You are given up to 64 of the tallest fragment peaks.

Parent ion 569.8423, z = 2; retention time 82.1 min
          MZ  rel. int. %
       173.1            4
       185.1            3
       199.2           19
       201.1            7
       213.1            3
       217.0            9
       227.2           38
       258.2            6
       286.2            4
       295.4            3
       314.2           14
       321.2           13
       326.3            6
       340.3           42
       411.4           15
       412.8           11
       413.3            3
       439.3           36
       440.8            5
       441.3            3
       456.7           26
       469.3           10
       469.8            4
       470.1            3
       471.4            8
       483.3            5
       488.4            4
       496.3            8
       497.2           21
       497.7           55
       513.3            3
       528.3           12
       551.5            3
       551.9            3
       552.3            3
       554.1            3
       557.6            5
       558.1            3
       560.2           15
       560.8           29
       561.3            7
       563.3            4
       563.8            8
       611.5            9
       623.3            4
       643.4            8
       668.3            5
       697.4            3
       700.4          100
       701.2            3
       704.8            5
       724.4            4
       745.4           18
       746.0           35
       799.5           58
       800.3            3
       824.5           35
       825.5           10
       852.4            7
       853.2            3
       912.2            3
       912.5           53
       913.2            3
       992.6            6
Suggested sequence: LLLVGDGPNLK (prob. 0.99)
Molecular formula: C52H91N13O15
Matched intensity: 55%
Bonds covered: 8 of 10
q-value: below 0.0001
Fragment annotation:
* 471.4 = y(4)
* 528.3 = y(5)
* 643.4 = y(6)
* 700.4 = y(7)
* 799.5 = y(8)
* 912.5 = y(9)
* 456.7 = y(9) 2+
* 513.3 = y(10) 2+
* 227.2 = b(2)
* 340.3 = b(3)
* 439.3 = b(4)
* 496.3 = b(5)
* 611.5 = b(6)
* 668.3 = b(7)
* 992.6 = b(10)
* 199.2 = a(2)
* 411.4 = a(4)
* 560.8 = prec-H2O 2+

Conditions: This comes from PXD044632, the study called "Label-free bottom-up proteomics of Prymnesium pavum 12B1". Sample source (organism): Prymnesium parvum. Recorded for this sample: strain: 12B1; material: lyophilized cell pellet; extract: tryptic peptides (urea/SDS lysate). The digesting enzyme was trypsin. Fragmentation: CID; instrument: Orbitrap Fusion. Fragments were measured at unit resolution, so match them within 0.5 m/z.